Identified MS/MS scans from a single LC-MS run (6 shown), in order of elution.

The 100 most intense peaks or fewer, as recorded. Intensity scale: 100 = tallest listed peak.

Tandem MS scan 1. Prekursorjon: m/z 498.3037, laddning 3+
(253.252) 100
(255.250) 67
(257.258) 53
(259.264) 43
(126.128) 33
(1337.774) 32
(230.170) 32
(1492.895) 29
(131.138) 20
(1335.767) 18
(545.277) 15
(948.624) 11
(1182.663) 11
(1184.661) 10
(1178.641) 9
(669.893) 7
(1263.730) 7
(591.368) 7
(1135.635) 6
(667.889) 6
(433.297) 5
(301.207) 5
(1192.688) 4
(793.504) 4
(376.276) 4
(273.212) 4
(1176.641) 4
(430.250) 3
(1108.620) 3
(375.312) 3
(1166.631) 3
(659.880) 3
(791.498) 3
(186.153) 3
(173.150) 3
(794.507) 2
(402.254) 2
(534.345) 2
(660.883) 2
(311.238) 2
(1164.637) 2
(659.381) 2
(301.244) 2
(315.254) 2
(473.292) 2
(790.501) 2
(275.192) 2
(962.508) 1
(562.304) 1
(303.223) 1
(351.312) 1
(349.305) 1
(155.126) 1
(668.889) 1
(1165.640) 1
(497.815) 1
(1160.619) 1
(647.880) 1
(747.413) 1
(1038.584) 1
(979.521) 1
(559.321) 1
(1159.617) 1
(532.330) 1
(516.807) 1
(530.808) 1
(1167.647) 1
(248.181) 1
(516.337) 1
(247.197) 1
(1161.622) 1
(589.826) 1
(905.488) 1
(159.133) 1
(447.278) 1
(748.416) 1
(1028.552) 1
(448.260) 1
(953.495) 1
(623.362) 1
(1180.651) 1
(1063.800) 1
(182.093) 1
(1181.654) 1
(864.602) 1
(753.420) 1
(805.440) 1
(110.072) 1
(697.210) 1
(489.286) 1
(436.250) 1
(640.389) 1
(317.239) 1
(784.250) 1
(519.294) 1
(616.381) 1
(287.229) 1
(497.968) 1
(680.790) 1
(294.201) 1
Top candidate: (tmt)-AEDK(tmt)GTGK(tmt)
Conf.: 90%
Modified residues: a TMT 6/10/11-plex tag on the N-terminus, a TMT 6/10/11-plex tag on K4 and a TMT 6/10/11-plex tag on K8; Elemental formula: C56[13C]12H116N13[15N]3O20; Mass error: +1.8 ppm; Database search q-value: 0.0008
Annotation: 376.276 y1, 433.297 y2, 534.345 y3, 591.368 y4, 948.624 y5, 532.330 y6++, 1192.688 y7, 301.207 b1, 430.250 b2, 545.277 b3, 530.808 b6++, 559.321 b7++, 516.337 y3-H2O, 273.212 a1, 402.254 a2, 1492.895 p, 230.170 tag ion, 126.128 reporter, 131.138 reporter

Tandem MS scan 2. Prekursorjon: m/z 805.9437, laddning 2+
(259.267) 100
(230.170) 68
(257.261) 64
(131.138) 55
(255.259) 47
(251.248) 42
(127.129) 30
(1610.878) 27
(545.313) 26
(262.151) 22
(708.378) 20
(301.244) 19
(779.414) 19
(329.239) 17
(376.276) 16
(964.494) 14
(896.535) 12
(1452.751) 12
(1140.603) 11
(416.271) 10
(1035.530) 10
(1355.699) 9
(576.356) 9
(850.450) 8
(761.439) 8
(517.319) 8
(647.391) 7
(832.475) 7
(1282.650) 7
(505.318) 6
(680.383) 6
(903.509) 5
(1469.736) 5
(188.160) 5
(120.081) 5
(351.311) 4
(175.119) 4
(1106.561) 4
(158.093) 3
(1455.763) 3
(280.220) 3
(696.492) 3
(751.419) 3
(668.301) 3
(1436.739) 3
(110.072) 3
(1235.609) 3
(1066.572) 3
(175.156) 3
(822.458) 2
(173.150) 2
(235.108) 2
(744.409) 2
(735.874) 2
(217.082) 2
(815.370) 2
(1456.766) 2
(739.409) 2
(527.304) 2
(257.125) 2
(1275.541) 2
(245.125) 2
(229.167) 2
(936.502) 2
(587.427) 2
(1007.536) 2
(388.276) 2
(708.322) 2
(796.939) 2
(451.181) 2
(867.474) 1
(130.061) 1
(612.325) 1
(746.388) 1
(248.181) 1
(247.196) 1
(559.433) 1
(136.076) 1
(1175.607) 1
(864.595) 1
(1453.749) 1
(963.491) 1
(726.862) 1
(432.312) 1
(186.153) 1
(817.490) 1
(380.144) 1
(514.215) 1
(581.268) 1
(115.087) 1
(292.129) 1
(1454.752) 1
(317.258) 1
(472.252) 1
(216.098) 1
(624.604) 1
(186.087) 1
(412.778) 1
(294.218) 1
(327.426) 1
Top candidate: (tmt)-VSEYAANAAEK(tmt)
Conf.: 99%
Modified residues: a TMT 6/10/11-plex tag on the N-terminus and a TMT 6/10/11-plex tag on K11; Elemental formula: C65[13C]8H117N15[15N]2O23; Mass error: +0.7 ppm; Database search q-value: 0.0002; Protein: Late embryogenesis abundant protein ECP63-like domain-containing protein (KIW84_031478, A0A9D4XRX4)
Annotation: 376.276 y1, 505.318 y2, 576.356 y3, 647.391 y4, 761.439 y5, 832.475 y6, 903.509 y7, 1066.572 y8, 1282.650 y10, 329.239 b1, 416.271 b2, 545.313 b3, 708.378 b4, 779.414 b5, 850.450 b6, 964.494 b7, 1035.530 b8, 1106.561 b9, 1235.609 b10, 744.409 y5-NH3, 527.304 b3-H2O, 301.244 a1, 388.276 a2, 517.319 a3, 680.383 a4, 751.419 a5, 822.458 a6, 936.502 a7, 1007.536 a8, 796.939 p-H2O++, 1610.878 p, 257.125 int AAN, 380.144 int SEY, 451.181 int SEYA, 136.076 Imm-Y, 230.170 tag ion, 127.129 reporter, 131.138 reporter
Probable second peptide in the scan: (tmt)-K(tmt)HGDEDTNNMFSGFDSR (3+), giving 175.119 y1, 262.151 y2, 581.268 y5, 668.301 y6, 815.370 y7, 896.535 b4, 1140.603 b6, 1275.541 y11, 1355.699 b8, 1469.736 b9

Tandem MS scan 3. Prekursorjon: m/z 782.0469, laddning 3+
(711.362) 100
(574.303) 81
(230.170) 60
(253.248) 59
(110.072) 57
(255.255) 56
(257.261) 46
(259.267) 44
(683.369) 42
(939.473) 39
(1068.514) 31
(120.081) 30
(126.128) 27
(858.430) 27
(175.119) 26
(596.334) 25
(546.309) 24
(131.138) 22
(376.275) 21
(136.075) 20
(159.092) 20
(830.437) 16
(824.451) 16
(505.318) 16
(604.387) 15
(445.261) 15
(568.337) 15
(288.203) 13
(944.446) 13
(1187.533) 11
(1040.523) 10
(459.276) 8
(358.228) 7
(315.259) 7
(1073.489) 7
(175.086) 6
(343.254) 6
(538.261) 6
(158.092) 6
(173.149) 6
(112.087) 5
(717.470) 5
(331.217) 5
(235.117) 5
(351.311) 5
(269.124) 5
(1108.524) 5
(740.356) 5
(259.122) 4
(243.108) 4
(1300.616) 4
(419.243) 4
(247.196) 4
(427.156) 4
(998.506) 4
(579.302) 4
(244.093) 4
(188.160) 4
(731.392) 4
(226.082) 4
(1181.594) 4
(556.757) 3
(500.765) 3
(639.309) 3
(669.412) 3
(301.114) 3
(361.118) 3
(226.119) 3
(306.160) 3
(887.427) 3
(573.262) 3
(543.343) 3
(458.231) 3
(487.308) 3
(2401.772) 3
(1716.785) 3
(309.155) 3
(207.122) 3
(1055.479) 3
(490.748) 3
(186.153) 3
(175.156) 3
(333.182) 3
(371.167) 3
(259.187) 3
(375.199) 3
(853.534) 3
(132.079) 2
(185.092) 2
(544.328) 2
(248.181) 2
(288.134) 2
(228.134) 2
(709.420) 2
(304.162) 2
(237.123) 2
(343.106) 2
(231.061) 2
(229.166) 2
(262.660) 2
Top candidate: (tmt)-TNEHFWLNEGFTTYAER
Conf.: 99%
Modified residues: a TMT 6/10/11-plex tag on the N-terminus; Elemental formula: C104[13C]4H151N26[15N]O32; Mass error: +2.8 ppm; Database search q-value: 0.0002; Protein: Leucine aminopeptidase (KIW84_066456, A0A9D4WFU1)
Annotation: 175.119 y1, 304.162 y2, 375.199 y3, 538.261 y4, 639.309 y5, 740.356 y6, 887.427 y7, 944.446 y8, 1073.489 y9, 1187.533 y10, 1300.616 y11, 331.217 b1, 445.261 b2, 574.303 b3, 711.362 b4, 858.430 b5, 579.302 b7++, 158.092 y1-NH3, 1055.479 y9-H2O, 546.309 a3, 683.369 a4, 830.437 a5, 301.114 int NEG, 110.072 Imm-H, 112.087 Imm-R-NH3, 120.081 Imm-F, 136.075 Imm-Y, 159.092 Imm-W, 230.170 tag ion, 126.128 reporter, 131.138 reporter

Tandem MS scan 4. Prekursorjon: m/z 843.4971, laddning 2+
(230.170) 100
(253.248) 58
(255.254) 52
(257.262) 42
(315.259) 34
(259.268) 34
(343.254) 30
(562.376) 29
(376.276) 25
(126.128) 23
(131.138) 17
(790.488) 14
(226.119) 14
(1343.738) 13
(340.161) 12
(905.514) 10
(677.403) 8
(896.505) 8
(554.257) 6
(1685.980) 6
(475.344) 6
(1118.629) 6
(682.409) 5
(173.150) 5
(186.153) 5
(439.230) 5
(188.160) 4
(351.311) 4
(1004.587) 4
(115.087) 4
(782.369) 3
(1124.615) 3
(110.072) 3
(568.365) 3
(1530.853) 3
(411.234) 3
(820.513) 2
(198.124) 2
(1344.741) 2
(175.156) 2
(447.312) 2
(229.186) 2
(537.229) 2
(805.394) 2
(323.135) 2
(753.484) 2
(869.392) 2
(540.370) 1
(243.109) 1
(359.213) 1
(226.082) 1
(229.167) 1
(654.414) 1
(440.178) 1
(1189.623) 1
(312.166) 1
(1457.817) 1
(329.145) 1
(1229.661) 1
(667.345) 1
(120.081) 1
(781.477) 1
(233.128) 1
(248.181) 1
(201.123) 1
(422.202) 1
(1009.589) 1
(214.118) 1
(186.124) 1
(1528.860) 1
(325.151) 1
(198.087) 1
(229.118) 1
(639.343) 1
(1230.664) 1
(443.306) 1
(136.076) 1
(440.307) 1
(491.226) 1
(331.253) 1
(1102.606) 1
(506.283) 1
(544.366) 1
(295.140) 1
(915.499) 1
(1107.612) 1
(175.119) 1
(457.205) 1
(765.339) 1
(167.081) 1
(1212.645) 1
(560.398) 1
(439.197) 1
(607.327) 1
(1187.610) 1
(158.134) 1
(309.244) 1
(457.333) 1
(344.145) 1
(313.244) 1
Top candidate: (tmt)-LPQNVDLDSVK(tmt)
Conf.: 99%
Modified residues: a TMT 6/10/11-plex tag on the N-terminus and a TMT 6/10/11-plex tag on K11; Elemental formula: C69[13C]8H130N16[15N]2O23; Mass error: +1.8 ppm; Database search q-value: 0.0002; Protein: 22.7 kDa class IV heat shock protein (HSP22.7, P19244)
Annotation: 376.276 y1, 475.344 y2, 562.376 y3, 677.403 y4, 790.488 y5, 905.514 y6, 1004.587 y7, 1118.629 y8, 1343.738 y10, 343.254 b1, 440.307 b2, 568.365 b3, 682.409 b4, 781.477 b5, 896.505 b6, 1009.589 b7, 1124.615 b8, 457.333 y2-H2O, 544.366 y3-H2O, 1229.661 y9-NH3, 315.259 a1, 540.370 a3, 654.414 a4, 753.484 a5, 1685.980 p, 329.145 int NVD, 340.161 int PQN, 344.145 int DLD, 439.230 int PQNV, 457.205 int QNVD, 554.257 int PQNVD, 667.345 int PQNVDL, 230.170 tag ion, 126.128 reporter, 131.138 reporter, 1230.664 y9-NH3 isotope, 1344.741 y10 isotope

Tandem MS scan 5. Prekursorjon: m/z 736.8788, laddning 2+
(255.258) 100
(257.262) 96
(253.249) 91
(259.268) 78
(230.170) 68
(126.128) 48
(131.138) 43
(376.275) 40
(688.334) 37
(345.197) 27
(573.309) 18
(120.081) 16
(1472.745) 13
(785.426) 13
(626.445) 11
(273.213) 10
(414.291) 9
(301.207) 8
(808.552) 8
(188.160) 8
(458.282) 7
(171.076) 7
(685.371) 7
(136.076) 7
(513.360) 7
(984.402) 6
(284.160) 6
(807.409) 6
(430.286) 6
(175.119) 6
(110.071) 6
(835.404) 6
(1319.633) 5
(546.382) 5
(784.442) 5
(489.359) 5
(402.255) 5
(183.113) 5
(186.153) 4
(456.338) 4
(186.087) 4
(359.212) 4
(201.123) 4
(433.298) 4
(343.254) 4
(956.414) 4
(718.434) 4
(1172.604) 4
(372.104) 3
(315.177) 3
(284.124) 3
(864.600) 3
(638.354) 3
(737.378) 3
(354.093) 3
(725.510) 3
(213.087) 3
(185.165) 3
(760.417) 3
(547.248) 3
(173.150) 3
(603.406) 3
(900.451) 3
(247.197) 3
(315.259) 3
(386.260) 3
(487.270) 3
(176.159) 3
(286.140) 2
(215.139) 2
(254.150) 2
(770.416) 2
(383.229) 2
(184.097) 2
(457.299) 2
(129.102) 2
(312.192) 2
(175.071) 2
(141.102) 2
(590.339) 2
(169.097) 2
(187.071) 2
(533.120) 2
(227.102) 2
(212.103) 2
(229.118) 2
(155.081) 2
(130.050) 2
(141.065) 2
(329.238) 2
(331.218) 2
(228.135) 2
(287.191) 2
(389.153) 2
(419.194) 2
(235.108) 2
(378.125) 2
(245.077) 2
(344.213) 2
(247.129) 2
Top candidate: [+229.1629]-DLDDFC[+45.9877]LK[+229.1629]
Conf.: 90%
Annotation: 376.275 y1, 489.359 y2, 638.354 y3, 785.426 y4, 900.451 y5, 345.197 b1, 458.282 b2, 573.309 b3, 688.334 b4, 835.404 b5, 984.402 b6, 430.286 a2, 807.409 a5, 1472.745 p, 120.081 Imm-F, 230.170 tag ion, 126.128 reporter, 131.138 reporter

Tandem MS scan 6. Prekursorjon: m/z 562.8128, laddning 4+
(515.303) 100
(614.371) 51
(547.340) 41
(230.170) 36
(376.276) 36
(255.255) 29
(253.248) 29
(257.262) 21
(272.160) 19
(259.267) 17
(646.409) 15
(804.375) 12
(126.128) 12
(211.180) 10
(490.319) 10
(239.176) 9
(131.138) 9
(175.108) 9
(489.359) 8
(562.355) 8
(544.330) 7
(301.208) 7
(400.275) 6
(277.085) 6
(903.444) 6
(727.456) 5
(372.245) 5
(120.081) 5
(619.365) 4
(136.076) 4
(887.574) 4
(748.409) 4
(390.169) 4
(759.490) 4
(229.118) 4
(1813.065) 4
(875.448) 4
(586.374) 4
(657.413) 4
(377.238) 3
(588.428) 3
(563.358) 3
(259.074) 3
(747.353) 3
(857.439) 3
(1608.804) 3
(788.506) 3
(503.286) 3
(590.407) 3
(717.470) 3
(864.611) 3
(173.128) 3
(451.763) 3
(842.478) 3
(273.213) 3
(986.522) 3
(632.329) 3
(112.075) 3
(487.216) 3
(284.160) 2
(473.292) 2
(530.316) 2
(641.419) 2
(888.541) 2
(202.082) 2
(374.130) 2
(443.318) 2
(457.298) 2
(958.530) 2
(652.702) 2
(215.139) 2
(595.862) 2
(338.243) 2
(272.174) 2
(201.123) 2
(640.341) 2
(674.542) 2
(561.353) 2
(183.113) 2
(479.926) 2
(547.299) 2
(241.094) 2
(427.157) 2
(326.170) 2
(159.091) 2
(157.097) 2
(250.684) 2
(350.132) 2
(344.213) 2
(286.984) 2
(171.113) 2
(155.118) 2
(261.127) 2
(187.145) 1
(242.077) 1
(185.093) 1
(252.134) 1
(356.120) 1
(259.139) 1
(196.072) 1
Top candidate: (tmt)-AVDVLDGSNIM(ox)ELVGNK(tmt)
Conf.: 99%
Modified residues: a TMT 6/10/11-plex tag on the N-terminus, oxidation on M11 and a TMT 6/10/11-plex tag on K17; Elemental formula: C91[13C]8H168N22[15N]2O32S; Mass error: +1.5 ppm; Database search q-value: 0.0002; Protein: EF-hand domain-containing protein (KIW84_074077, A0A9D4VT33)
Annotation: 376.276 y1, 490.319 y2, 547.340 y3, 646.409 y4, 759.490 y5, 888.541 y6, 301.208 b1, 400.275 b2, 515.303 b3, 614.371 b4, 727.456 b5, 842.478 b6, 473.292 y2-NH3, 530.316 y3-NH3, 273.213 a1, 586.374 a4, 157.097 int VG, 201.123 int LD-CO, 202.082 int SN, 229.118 int LD, 259.074 int M(ox)E-H2O, 261.127 int IM(ox), 277.085 int M(ox)E, 374.130 int DGSN, 390.169 int IM(ox)E, 230.170 tag ion, 126.128 reporter, 131.138 reporter

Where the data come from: Sample from Lathyrus oleraceus subsp. oleraceus. The sample: material: seed protein isolate. Enzymatic digestion was performed using trypsin. Measured on Q Exactive.